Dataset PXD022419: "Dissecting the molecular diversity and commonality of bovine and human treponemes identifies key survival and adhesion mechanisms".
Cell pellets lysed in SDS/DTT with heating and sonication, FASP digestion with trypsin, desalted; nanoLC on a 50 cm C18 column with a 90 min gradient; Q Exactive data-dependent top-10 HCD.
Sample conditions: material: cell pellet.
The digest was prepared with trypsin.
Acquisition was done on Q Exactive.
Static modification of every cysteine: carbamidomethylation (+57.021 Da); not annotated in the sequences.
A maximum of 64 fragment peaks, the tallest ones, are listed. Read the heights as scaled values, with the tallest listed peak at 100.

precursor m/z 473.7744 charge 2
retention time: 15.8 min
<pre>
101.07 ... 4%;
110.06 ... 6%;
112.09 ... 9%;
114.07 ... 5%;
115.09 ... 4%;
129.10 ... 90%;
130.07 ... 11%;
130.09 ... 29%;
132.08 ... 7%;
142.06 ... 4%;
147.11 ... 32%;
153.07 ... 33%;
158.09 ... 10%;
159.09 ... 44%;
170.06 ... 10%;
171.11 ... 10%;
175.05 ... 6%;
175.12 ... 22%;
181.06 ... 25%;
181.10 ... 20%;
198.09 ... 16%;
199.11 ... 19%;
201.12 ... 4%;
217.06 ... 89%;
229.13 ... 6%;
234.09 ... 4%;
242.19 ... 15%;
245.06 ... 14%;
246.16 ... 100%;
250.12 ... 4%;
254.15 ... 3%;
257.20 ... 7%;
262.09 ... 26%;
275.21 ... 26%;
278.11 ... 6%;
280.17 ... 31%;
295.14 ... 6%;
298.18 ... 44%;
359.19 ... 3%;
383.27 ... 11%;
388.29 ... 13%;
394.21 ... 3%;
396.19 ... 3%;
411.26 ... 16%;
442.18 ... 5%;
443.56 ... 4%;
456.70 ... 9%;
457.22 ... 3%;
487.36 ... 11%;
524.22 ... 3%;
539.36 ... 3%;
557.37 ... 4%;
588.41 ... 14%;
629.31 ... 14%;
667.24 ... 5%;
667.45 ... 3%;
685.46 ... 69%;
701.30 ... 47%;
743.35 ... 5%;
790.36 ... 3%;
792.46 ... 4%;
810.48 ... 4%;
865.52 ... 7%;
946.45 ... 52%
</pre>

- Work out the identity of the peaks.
  147.11: y1 +K; 275.21: y2 +K; 388.29: y3 +I; 487.36: y4 +V; 588.41: y5 +T; 685.46: y6 +P; 262.09: b2 +M[Oxidation]N; 129.10: y1-18; 130.09: y1-17; 257.20: y2-18; 667.45: y6-18; 198.09: b2-64; 245.06: b2-17; 295.14: b3-64; 442.18: b4-18; 234.09: a2; 280.17: internal PTV-18; 298.18: internal PTV; 411.26: internal PTVI; 539.36: internal PTVIK

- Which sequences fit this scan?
  M[Oxidation]NPTVIKK, 99%

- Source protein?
  Phospho-sugar mutase (pgcA, A0A0B7H150, Treponema phagedenis), residues 64 to 71.

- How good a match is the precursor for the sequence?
  Calculated m/z: 473.7731; error: +2.6 ppm.